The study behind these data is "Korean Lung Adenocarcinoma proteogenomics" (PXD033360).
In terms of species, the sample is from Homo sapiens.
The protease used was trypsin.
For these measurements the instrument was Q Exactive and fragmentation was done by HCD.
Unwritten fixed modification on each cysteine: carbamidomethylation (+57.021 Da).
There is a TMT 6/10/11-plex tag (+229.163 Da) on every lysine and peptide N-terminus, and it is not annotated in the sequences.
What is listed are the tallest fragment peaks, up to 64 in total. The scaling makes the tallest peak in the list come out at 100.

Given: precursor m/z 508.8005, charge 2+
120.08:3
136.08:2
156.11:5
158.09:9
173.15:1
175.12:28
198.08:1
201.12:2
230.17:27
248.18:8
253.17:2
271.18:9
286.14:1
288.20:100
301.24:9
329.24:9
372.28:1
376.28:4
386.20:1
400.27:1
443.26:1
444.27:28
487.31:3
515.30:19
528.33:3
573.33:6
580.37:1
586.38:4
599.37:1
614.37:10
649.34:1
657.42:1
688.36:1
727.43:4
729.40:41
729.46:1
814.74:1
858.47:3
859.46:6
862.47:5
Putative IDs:
  VDAVDLR	0.98
Error: -0.1 ppm
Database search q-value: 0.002
Protein match: Zinc finger FYVE domain-containing protein 16 (ZFYVE16, Q7Z3T8)
Protein's organism: Homo sapiens
Neutral mass: 1015.586 Da
Explained peaks: 158.09 y1-NH3, 175.12 y1, 230.17 intact tag, 271.18 y2-NH3, 286.14 internal DAV, 288.20 y2, 301.24 a1, 329.24 b1, 386.20 y3-NH3, 444.27 b2, 487.31 a3, 515.30 b3, 573.33 y5, 586.38 a4, 614.37 b4, 688.36 y6, 729.40 b5